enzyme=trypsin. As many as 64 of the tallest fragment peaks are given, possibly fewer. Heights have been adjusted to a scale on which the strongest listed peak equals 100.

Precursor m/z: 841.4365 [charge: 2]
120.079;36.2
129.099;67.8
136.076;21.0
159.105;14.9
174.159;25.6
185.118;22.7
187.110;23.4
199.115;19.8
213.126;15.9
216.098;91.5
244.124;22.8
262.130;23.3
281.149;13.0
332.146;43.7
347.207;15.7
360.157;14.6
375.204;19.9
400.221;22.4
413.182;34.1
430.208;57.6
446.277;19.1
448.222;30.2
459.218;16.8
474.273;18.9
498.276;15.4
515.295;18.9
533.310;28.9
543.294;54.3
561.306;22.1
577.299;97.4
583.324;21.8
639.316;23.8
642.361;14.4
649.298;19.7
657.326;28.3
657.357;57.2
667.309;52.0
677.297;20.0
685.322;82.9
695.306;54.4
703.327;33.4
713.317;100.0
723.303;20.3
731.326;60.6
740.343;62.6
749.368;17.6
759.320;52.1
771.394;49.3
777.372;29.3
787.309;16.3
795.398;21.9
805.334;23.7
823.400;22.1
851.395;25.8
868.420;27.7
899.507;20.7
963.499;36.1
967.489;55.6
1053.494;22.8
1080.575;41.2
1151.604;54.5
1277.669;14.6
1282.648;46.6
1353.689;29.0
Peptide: TNLAMALVQYPDFAK
Probability correct: 0.99
Chemical formula: C77H120N18O22S
Monoisotopic mass: 1680.8545 Da
Bonds covered: 8 of 14
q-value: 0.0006
Neutral mass: 1680.858 Da
Order not fixed by the main ion series: T1-N2, Q9-Y10, P11-K15
Peak identities:
- 577.299: y5
- 868.420: y7
- 967.489: y8
- 1080.575: y9
- 1151.604: y10
- 1282.648: y11
- 1353.689: y12
- 216.098: b2
- 400.221: b4
- 347.207: y3-H2O
- 851.395: y7-NH3
- 360.157: internal-PDF
- 120.079: F immonium
- 136.076: Y immonium